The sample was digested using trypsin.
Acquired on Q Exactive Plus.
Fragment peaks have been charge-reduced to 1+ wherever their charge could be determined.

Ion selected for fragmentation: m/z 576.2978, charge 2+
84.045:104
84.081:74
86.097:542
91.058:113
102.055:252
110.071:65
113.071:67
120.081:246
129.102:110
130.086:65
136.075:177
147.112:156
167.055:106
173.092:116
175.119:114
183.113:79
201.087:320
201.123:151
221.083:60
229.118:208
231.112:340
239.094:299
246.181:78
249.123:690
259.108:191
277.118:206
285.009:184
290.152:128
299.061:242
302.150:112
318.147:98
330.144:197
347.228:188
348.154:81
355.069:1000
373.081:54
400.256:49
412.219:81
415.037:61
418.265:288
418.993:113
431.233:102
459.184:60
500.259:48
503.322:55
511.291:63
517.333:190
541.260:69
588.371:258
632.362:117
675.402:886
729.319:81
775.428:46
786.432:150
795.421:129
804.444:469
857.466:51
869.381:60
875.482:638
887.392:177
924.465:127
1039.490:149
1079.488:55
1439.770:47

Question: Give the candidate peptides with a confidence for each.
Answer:
#1 EFAESAVATVK (0.90)

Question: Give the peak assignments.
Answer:
y7+	675.402
a2+	249.123
y9+	875.482
y8+	804.444
internal-AE	201.087
y4+	418.265
y6+	588.371
a1+	102.055
Imm-F	120.081
b2+	277.118
b3-H2O+	330.144
b2-H2O+	259.108
y5+	517.333
y3+	347.228
y1+	147.112
internal-TV	201.123
y8-H2O+	786.432
internal-AT	173.092
y1-H2O+	129.102
Imm-E-H2O	84.045
b3+	348.154
internal-TV-H2O	183.113
y2+	246.181
Imm-K-NH3	84.081
y1-NH3+	130.086
b4-H2O+	459.184
y9-H2O+	857.466
y4-H2O+	400.256

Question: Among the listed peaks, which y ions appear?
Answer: y1, y2, y3, y4, y5, y6, y7, y8 and y9.

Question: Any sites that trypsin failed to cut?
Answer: Missed cleavages: none.